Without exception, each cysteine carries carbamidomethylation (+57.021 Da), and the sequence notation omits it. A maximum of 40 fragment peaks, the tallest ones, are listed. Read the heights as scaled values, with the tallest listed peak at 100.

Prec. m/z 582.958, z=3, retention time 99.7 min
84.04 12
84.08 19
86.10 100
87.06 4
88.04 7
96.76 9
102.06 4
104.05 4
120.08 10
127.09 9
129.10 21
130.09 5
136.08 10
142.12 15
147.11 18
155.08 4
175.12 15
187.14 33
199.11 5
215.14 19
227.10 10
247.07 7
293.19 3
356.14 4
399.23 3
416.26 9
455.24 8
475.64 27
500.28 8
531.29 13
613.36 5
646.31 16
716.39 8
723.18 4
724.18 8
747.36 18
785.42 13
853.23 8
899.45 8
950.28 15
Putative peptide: LRETLGDNTTDDQLR (99%)
Share of listed intensity explained: 57% | Backbone bonds with an ion: 10 of 14 | Measured neutral mass: 1745.852 Da | Residues whose order the peaks leave open: L1-E3, G6-D7, Q13-L14
Matched peaks: 86.10: L/I immonium; 187.14: internal-TL-CO; 215.14: internal-TL; 747.36: y6; 646.31: y5; 175.12: y1; 785.42: b7; 531.29: y4; 84.04: E-H2O immonium; 416.26: y3; 127.09: b2-NH3^2+; 899.45: b8; 500.28: b4; 88.04: D immonium; 613.36: b5; 102.06: E immonium; 87.06: N immonium; 399.23: b3

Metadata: Sample organism: Trichoplax sp. H2. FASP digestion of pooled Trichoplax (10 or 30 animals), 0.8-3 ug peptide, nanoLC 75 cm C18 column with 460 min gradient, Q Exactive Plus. Proteins were cut into peptides with trypsin. Dissociation method: HCD.